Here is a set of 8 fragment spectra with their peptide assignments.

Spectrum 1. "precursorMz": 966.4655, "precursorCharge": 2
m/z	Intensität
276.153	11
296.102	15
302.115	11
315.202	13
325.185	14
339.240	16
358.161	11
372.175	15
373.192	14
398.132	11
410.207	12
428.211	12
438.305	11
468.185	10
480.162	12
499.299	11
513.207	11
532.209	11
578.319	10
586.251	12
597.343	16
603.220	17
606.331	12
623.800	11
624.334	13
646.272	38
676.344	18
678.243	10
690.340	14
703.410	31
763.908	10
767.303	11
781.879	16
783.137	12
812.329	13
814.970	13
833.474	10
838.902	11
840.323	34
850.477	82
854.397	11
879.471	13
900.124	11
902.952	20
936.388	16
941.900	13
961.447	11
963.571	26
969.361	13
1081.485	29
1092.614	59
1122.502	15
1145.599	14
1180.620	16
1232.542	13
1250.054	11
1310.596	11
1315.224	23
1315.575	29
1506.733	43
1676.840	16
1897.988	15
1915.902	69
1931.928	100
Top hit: YC[+57.0215]SSDQVEIFSSLLQR
Confidence: probable, 90%
Calculated mass: 1930.9095 Da
Peak identities: y6 at 703.410, y7 at 850.477, y8 at 963.571, y9 at 1092.614, b7 at 840.323, b8 at 969.361, b4-18 at 480.162, a2 at 296.102, a7 at 812.329, precursor at 1931.928

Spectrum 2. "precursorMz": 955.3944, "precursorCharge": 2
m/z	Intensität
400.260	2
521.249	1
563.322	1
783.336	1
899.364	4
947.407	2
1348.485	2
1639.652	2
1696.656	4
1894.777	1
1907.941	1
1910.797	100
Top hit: ITGKYC[+57.0215]EC[+57.0215]DDFSC[+57.0215]VR
Confidence: probable, 90%
Calculated mass: 1908.7805 Da
Organism: Homo sapiens
Peak identities: y4 at 521.249, y6 at 783.336, b4 at 400.260, b5 at 563.322

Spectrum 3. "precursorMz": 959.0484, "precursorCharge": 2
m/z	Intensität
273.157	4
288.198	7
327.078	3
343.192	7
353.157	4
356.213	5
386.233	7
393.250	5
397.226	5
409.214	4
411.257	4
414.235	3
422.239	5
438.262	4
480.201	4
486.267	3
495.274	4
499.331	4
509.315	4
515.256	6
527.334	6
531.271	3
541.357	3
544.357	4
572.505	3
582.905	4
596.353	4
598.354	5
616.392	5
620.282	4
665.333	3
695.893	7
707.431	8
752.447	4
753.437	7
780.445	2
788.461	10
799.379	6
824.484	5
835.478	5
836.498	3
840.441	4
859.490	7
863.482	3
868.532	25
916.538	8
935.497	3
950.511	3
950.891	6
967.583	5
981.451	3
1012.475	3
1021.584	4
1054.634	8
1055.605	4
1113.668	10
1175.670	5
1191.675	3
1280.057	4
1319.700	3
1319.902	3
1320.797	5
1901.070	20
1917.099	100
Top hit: SLAAALAQHSVPLQLELR
Confidence: secure, 99%
Calculated mass: 1916.0843 Da
Organism: Homo sapiens
Peak identities: y2 at 288.198, y7 at 868.532, y8 at 967.583, y9 at 1054.634, y10 at 1191.675, y10^2 at 596.353, y12^2 at 695.893, y13^2 at 752.447, b4 at 343.192, b5 at 414.235, b7 at 598.354, b9 at 863.482, b10 at 950.511, b6-18 at 509.315, a9 at 835.478, precursor at 1917.099, int(QHS) at 353.157

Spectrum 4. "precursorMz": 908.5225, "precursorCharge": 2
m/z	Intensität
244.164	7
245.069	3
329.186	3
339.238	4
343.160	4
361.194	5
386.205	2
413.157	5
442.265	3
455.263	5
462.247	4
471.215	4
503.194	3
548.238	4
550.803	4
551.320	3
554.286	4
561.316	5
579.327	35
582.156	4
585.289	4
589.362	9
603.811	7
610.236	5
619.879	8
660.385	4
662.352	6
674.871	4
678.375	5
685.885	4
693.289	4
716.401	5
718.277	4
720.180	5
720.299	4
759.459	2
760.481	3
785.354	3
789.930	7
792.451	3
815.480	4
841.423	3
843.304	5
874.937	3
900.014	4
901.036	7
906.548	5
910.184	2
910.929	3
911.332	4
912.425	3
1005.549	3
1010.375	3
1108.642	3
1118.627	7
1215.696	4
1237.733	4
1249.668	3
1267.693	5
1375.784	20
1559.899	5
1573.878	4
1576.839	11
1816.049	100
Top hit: SVAAIHPSLEIPMLIPK
Confidence: secure, 99%
Calculated mass: 1815.0328 Da
Organism: Homo sapiens
Peak identities: y2 at 244.164, y11 at 1237.733, y15^2 at 815.480, b4 at 329.186, b5 at 442.265, b6 at 579.327, b10 at 1005.549, b11 at 1118.627, b12 at 1215.696, b6-18 at 561.316, b11-18^2 at 550.803, precursor-17^2 at 900.014, precursor at 1816.049

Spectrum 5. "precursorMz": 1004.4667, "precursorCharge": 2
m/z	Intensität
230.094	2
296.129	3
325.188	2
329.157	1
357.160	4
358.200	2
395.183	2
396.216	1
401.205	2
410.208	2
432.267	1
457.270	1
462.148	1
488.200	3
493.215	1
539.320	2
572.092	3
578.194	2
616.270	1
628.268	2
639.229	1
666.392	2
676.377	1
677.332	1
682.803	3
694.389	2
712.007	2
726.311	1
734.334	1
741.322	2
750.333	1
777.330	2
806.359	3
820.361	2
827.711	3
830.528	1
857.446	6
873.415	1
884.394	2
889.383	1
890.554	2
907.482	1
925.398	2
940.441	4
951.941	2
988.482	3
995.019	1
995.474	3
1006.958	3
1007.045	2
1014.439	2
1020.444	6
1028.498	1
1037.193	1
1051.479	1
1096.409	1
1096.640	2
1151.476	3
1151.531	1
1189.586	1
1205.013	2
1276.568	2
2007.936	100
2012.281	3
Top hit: GALLTTHYMAEAEAVC[+57.0215]DR
Confidence: probable, 90%
Calculated mass: 2006.9190 Da
Peak identities: y7 at 820.361, y9 at 1020.444, y10 at 1151.476, y12^2 at 726.311, y16^2 at 940.441, b7 at 694.389, b8 at 857.446, b9 at 988.482, b6-18 at 539.320, b7-18 at 676.377, a7 at 666.392, precursor-18^2 at 995.474, precursor at 2007.936

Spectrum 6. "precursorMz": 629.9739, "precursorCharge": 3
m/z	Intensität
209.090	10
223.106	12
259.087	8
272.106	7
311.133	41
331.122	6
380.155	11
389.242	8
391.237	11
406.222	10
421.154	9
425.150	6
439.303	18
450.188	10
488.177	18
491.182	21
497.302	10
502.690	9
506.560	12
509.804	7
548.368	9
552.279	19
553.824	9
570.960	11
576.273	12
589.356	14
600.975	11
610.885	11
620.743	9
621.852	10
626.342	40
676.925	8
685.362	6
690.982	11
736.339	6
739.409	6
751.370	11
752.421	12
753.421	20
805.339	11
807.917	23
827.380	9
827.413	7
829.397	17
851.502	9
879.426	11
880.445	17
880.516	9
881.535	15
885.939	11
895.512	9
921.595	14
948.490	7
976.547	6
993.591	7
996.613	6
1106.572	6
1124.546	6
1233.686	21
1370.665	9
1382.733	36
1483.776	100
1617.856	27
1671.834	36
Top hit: ESGMTMEELKYSLELK
Confidence: secure, 99%
Calculated mass: 1886.9006 Da
Organism: Homo sapiens
Peak identities: y3 at 389.242, y5 at 589.356, y6 at 752.421, y7 at 880.516, y8 at 993.591, y8^2 at 497.302, y10^2 at 626.342, y11 at 1382.733, y12 at 1483.776, y13^2 at 807.917, y14 at 1671.834, y10-18 at 1233.686, y14-18^2 at 827.413, b5-18 at 488.177, int(TMEE) at 491.182

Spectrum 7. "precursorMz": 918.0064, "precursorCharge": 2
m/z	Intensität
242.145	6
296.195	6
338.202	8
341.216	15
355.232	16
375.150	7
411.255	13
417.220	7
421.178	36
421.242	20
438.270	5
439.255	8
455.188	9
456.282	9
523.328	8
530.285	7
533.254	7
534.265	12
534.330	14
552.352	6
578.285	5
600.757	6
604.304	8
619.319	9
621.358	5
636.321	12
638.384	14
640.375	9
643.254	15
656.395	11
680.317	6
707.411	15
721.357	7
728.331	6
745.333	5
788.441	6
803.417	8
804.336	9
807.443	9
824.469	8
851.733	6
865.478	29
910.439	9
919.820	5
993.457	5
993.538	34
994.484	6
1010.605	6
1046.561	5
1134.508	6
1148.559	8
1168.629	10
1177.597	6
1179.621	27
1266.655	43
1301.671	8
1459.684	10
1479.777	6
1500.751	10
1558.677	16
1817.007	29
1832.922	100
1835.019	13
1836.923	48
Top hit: QILTLSWQGTGQVIYK
Confidence: secure, 99%
Calculated mass: 1833.9989 Da
Organism: Homo sapiens
Peak identities: y6 at 707.411, y8 at 865.478, y9 at 993.538, y10 at 1179.621, y11 at 1266.655, b2 at 242.145, b3 at 355.232, b4 at 456.282, b6 at 656.395, y14-18^2 at 788.441, b3-17 at 338.202, b4-18 at 438.270, b4-17 at 439.255, b6-18 at 638.384, b7-18 at 824.469, int(QVI) at 341.216

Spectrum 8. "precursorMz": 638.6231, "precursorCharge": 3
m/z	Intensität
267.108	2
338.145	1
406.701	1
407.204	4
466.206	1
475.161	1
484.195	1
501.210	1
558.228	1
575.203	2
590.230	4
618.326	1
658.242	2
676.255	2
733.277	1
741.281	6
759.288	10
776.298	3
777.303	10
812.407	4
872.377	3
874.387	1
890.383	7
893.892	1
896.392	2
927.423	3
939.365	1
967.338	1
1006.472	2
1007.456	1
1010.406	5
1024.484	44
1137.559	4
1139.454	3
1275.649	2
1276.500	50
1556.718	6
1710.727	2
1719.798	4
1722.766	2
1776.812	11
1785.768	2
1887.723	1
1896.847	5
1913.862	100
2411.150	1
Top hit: HGYGC[+57.0215]TTLPDGHREEGK
Confidence: secure, 99%
Calculated mass: 1912.8486 Da
Organism: Homo sapiens
Peak identities: y5 at 618.326, y7 at 812.407, y7^2 at 406.701, y8 at 927.423, y9 at 1024.484, y10 at 1137.559, y14 at 1556.718, y15 at 1719.798, y16 at 1776.812, b5 at 575.203, b6 at 676.255, b7 at 777.303, b8 at 890.383, b15 at 1710.727, y9-18 at 1006.472, y9-17 at 1007.456, b6-18 at 658.242, b7-18 at 759.288, b8-18 at 872.377, precursor at 1913.862

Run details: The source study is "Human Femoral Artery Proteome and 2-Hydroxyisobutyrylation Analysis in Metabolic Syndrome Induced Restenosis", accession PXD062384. Sample organism: Homo sapiens. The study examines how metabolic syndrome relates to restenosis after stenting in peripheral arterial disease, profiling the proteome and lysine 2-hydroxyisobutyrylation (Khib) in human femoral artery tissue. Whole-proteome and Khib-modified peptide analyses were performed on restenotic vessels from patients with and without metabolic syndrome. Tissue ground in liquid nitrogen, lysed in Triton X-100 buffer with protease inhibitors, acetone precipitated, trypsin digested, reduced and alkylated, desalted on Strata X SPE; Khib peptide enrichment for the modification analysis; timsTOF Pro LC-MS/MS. The digestion used trypsin. Data were collected on timsTOF Pro. Note that fragments of known charge are reported as if singly charged.